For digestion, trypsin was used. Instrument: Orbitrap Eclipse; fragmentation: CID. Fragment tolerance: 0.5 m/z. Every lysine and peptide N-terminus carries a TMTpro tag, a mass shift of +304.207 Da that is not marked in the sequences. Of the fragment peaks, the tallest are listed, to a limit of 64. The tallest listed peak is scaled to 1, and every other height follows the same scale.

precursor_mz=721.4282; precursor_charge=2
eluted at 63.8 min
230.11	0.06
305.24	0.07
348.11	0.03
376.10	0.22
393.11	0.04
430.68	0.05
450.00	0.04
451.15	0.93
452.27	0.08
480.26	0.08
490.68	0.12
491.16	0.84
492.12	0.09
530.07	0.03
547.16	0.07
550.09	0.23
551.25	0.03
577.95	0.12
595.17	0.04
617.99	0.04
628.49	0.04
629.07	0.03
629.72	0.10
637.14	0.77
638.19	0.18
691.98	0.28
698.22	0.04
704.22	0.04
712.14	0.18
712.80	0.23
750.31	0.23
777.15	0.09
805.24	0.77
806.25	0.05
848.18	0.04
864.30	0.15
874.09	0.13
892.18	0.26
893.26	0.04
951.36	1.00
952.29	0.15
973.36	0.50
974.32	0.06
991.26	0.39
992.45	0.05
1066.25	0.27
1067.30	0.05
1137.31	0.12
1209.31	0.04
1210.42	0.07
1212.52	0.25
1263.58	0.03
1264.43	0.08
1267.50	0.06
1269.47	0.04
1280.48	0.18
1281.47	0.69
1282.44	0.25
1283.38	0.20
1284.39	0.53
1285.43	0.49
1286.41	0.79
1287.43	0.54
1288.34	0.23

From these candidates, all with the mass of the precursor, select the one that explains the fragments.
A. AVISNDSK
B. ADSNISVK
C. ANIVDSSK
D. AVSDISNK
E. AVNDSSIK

B.

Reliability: 0.99
Peak identities: y1 = 451.15; y3 = 637.14; y4 = 750.31; y5 = 864.30; y6 = 951.36; y7 = 1066.25; b1 = 376.10; b2 = 491.16; b3 = 577.95; b4 = 691.98; b5 = 805.24; b6 = 892.18; b7 = 991.26; b6-H2O = 874.09; b7-H2O = 973.36; a1 = 348.11; a5 = 777.15; y2 or a3 = 550.09; parent-H2O^2 = 712.14; y1 iso1 = 452.27; b2 iso1 = 492.12; y3 iso1 = 638.19; b5 iso1 = 806.25; b6 iso1 = 893.26; y6 iso1 = 952.29; b7 iso1 = 992.45; y7 iso1 = 1067.30